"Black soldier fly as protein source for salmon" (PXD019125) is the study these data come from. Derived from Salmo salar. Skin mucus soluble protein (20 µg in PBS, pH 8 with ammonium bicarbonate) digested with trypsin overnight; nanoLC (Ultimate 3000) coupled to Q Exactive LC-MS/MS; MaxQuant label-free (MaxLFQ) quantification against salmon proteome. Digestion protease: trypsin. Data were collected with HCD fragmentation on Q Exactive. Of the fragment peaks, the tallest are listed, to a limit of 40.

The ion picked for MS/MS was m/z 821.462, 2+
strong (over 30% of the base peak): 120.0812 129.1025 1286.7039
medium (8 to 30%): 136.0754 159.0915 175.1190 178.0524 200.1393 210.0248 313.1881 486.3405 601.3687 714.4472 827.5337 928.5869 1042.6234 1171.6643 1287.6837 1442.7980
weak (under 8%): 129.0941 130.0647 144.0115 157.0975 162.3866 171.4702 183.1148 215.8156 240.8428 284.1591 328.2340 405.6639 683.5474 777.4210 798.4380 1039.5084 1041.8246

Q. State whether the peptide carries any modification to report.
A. No, nothing to report.

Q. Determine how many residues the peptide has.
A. It has 15 residues.

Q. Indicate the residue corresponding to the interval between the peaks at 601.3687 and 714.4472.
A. The match is leucine or isoleucine (L/I): gap 113.0785, residue mass 113.0841.

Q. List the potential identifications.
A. AKGVDENTIIDVLVR (confidence 99%)

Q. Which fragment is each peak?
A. y1 (175.1190) | b2-17 (183.1148) | b2 (200.1393) | y4 (486.3405) | y5 (601.3687) | y6 (714.4472) | y14-17^2+ (777.4210) | y7 (827.5337) | y8 (928.5869) | y9 (1042.6234) | y10 (1171.6643) | y11 (1286.7039) | y13 (1442.7980)

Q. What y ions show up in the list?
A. y1, y4, y5, y6, y7, y8, y9, y10, y11 and y13.

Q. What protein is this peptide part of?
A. Annexin (ANXA1, B5XCU8), residues 49 to 63.

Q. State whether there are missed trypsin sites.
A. The missed-cleavage count is 1, with no cut after K2.

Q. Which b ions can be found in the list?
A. b2.